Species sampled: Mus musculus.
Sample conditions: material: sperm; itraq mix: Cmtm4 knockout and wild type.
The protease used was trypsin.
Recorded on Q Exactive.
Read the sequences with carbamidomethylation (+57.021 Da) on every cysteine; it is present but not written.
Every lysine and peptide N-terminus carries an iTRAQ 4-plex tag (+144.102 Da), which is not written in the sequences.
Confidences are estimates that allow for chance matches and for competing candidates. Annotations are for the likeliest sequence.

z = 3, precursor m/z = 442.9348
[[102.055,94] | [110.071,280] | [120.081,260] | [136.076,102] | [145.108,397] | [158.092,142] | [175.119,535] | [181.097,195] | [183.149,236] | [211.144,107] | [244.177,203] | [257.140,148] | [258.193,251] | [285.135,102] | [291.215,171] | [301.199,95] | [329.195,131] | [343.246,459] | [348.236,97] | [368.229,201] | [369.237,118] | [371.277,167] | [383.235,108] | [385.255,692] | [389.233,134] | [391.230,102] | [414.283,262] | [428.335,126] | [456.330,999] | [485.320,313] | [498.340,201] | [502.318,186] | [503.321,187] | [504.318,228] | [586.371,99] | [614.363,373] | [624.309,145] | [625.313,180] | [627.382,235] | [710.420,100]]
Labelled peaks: 175.119 y1 | 385.255 y3 | 498.340 y4 | 627.382 y5 | 244.177 b1 | 343.246 b2 | 456.330 b3 | 158.092 y1-NH3 | 368.229 y3-NH3 | 710.420 y6-CH4SO | 428.335 a3 | 183.149 internal LP-CO | 211.144 internal LP | 102.055 immonium E | 145.108 cleaved tag
Possible peptides:
* VVLPM(+15.99)ELPIR, almost certain
PTMs: oxidation on M5; Formula: C58[13C]3H107N14[15N]O15S